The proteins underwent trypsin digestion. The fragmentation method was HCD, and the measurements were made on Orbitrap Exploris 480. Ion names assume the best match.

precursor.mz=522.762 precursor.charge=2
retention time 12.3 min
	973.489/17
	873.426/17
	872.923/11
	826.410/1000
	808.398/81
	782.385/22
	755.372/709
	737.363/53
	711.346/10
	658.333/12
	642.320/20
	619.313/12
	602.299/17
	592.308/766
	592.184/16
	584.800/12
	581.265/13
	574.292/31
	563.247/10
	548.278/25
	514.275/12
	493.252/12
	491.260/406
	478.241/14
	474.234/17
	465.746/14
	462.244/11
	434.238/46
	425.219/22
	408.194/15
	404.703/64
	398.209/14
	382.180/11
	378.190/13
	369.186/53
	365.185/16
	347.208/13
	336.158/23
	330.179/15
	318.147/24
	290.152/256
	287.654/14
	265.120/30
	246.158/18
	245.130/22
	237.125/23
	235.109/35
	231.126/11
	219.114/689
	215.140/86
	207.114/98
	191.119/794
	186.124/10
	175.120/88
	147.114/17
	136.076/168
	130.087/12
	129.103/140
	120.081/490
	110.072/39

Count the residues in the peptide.
Residue count: 10.

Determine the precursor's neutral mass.
First m/z − 1.00728, then × 2: 1043.509 Da.

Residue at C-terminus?
Arginine, R.

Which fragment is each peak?
175.12: y1 +R | 246.16: y2 +A | 347.21: y3 +T | 434.24: y4 +S | 491.26: y5 +G | 592.31: y6 +T | 755.37: y7 +Y | 378.19: y7^2+ | 826.41: y8 +A | 219.11: b2 +AF | 290.15: b3 +A | 330.18: y3-NH3 | 474.23: y5-NH3 | 237.13: y5-H2O^2+ | 574.29: y6-H2O | 287.65: y6-H2O^2+ | 737.36: y7-H2O | 369.19: y7-H2O^2+ | 808.40: y8-H2O | 404.70: y8-H2O^2+ | 478.24: y9-H2O^2+ | 191.12: a2 | 207.11: int AY-CO | 235.11: int AY | 265.12: int YT | 318.15: int AYT-H2O | 336.16: int AYT | 382.18: int FAY | 120.08: immonium F | 136.08: immonium Y

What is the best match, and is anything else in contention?
AFAYTGSTAR
Chance of being right: 99%

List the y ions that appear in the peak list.
y1, y2, y3, y4, y5, y6, y7 and y8.

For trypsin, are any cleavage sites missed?
Count: 0.

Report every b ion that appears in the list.
b2 and b3.

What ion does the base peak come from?
Identity of m/z 826.410: y8 - the last 8 residues (AYTGSTAR), charge 1+.